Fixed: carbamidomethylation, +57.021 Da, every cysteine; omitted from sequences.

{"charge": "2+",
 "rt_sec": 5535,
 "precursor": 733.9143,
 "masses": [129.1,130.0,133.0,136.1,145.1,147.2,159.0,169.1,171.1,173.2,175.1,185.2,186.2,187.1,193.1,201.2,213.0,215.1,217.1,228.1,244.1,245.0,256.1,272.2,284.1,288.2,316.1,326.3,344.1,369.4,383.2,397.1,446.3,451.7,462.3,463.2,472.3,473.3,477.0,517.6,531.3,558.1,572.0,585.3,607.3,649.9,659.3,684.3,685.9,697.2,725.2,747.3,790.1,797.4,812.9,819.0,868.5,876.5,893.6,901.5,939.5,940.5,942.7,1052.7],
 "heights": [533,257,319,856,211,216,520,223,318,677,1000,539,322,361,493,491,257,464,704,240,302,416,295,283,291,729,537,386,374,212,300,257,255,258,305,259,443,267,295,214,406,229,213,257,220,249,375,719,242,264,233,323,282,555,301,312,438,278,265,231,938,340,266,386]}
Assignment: VDEALAALPDIAIR
Estimated probability: 0.99
Modifications: none
Molecular formula: C65H111N17O21
Calculated monoisotopic mass: 1465.8140 Da
Precursor mass error: +0.0 ppm
Bonds covered: 10 of 13
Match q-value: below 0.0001
Residues whose order the peaks leave open: V1-D2, P9-D10, I11-A12
Fragment matches: 175.1 y1, 939.5 y9, 288.2 y2, 684.3 y6, 797.4 y7, 316.1 a3, 215.1 b2, 472.3 y4, 868.5 y8, 1052.7 y10, 344.1 b3, 187.1 a2, 940.5 y9 isotope, 397.1 b4-H2O, 725.2 p-H2O^2+

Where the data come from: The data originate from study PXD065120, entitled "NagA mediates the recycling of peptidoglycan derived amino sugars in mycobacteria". Sample: Mycolicibacterium smegmatis. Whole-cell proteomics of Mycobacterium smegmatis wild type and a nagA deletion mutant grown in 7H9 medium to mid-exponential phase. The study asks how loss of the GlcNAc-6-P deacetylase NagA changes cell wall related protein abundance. Sample details: material: whole cells; medium: Middlebrook 7H9; time: mid-exponential phase (OD600 0.8); genotype: nagA deletion mutant. Cleaved with trypsin. Which instrument? Orbitrap Fusion. Expect fragment mass errors of up to 0.5 m/z.